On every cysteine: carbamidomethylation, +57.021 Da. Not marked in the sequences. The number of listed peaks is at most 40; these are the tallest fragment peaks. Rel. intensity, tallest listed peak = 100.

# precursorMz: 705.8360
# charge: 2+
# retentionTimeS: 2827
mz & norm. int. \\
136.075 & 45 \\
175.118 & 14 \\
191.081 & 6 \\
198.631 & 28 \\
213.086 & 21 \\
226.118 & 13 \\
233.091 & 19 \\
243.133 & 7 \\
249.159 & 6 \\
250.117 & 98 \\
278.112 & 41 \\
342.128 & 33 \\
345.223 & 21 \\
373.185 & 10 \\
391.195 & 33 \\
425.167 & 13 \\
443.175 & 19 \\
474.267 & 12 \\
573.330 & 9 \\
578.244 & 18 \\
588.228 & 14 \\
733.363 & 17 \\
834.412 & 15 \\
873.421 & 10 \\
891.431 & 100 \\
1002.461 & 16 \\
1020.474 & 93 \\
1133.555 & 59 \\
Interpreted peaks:
175.118	y1
345.223	y3
474.267	y4
573.330	y5
733.363	y6
834.412	y7
891.431	y8
1020.474	y9
1133.555	y10
278.112	b2
391.195	b3
873.421	y8-H2O
1002.461	y9-H2O
373.185	b3-H2O
250.117	a2
243.133	int. LE
136.075	imm Y
Candidates, best first:
* NYLEGTCVEGLR: 99%
Modified residues: only the fixed ones
Formula: C59H95N17O21S
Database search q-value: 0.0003
Order not shown by the fragments: N1-Y2, G10-L11

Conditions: The specimen is from Bos taurus. Cells incubated 12 h in RPMI with 20% EV-depleted FCS; EV isolated from supernatant by ultracentrifugation, trypsin-digested; nanoLC-MS/MS on Q Exactive HF with Ultimate 3000; label-free quantification in Progenesis QI, Mascot search. Sample conditions: strain: TBL20 (BL20 infected with Theileria annulata Hissar); material: extracellular vesicles from culture supernatant; treatment: Theileria annulata infection; time: 12 hours conditioning; medium: RPMI with 20% EV-depleted fetal calf serum; extract: ultracentrifugation EV pellet, tryptic digest. The proteins were cleaved with trypsin.